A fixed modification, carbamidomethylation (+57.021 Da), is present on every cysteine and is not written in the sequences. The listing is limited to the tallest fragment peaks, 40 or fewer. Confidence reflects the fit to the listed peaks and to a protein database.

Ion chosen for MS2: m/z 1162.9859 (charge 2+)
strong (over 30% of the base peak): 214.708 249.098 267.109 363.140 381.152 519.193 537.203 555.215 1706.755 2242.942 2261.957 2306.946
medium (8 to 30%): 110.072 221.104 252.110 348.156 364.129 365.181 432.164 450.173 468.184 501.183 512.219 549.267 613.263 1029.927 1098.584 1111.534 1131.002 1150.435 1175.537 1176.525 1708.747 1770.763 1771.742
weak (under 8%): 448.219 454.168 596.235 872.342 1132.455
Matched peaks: {"365.181": "y2 +W(+31.99)K", "512.219": "y3 +M(+15.99)", "613.263": "y4 +T", "1175.537": "y8", "1770.763": "y13", "1029.927": "y16^2 +NSS", "267.109": "b2 +EH", "381.152": "b3 +N", "468.184": "b4 +S", "555.215": "b5 +S", "872.342": "b8 +PGY", "1150.435": "b10 +YD", "348.156": "y2-17", "448.219": "y3-64", "549.267": "y4-64", "596.235": "y4-17", "1111.534": "y8-64", "1706.755": "y13-64", "249.098": "b2-18", "363.140": "b3-18", "364.129": "b3-17", "450.173": "b4-18", "537.203": "b5-18", "252.110": "HN internal", "110.072": "H immonium"}
Candidates, best first:
* EHNSSPGYYDGRYWTM(+15.99)W(+31.99)K	highly likely, 90%
Elemental formula: C104H137N27O33S
Calculated mass: 2323.9593 Da
Mass error: -0.9 ppm
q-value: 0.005

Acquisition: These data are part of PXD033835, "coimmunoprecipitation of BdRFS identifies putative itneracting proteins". Species of origin: Brachypodium distachyon. Co-IP eluates run briefly on 12.5% SDS-PAGE, excised as single band, reduced, alkylated, in-gel trypsin digested; nanoLC on C18 PepMap 25 cm, 30 min gradient; Q Exactive HF-X top-15 DDA with HCD. Recorded for this sample: material: leaf; health: healthy; extract: co-immunoprecipitation eluate, in-gel trypsin digest. The enzyme used for digestion was trypsin. Where isotope peaks gave a fragment's charge, it was converted to its singly charged m/z.